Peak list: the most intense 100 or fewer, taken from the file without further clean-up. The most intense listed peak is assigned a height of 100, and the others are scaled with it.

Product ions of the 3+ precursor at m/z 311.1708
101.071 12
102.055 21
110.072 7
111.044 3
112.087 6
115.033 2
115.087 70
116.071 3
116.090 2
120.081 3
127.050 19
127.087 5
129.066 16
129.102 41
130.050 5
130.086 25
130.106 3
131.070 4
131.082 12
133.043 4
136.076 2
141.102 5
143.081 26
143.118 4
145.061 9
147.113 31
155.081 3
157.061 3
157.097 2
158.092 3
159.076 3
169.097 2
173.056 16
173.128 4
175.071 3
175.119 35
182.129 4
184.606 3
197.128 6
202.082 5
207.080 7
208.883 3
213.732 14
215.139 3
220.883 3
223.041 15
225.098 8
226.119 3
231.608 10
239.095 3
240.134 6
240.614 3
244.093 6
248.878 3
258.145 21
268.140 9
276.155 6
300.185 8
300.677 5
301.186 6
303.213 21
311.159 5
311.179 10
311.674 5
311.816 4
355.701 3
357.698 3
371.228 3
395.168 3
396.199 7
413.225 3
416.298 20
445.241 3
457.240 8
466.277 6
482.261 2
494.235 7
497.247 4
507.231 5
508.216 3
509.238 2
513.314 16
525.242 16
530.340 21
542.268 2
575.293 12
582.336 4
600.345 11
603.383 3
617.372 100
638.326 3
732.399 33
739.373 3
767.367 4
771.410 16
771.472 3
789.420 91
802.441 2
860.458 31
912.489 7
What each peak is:
  175.12 y1 +R
  303.21 y2 +K
  416.30 y3 +L
  530.34 y4 +N
  617.37 y5 +S
  732.40 y6 +D
  789.42 y7 +G
  860.46 y8 +A
  143.08 b2 +AA
  158.09 y1-NH3
  513.31 y4-NH3
  600.35 y5-NH3
  300.19 y5-H2O++
  300.68 y5-NH3++
  357.70 y6-H2O++
  771.41 y7-H2O
  739.37 b8-H2O
  115.09 a2
  101.07 int(AG-CO)
  129.07 int(AG)
  145.06 int(GD-CO)
  173.06 int(GD)
  202.08 int(SN)
  244.09 int(AGD)
  112.09 imm R-NH3
  116.09 a2 isotope
Sequence: AAGDSNLKR [secure, 99%]
Modified residues: none | Theoretical neutral mass: 930.4883 Da | Bonds covered: 8 of 8 | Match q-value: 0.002 | Source protein: Aldehyde dehydrogenase X, mitochondrial (ALDH1B1, P30837) | Residues: 273-281 | Observed mass: 930.491 Da | Residues the ladder does not order: none

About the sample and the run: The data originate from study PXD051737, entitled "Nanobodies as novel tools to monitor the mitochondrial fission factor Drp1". In terms of species, the sample is from Homo sapiens. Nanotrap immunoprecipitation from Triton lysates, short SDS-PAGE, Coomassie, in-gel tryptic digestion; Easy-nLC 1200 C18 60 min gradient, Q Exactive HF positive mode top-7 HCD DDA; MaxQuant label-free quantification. Conditions of this sample: strain: U2OS; material: cell lysate pull-down (bound fraction); extract: nanotrap immunoprecipitation. Digestion: trypsin. The experiment used Q Exactive HF as its mass spectrometer. Note that fragments of known charge are reported as if singly charged.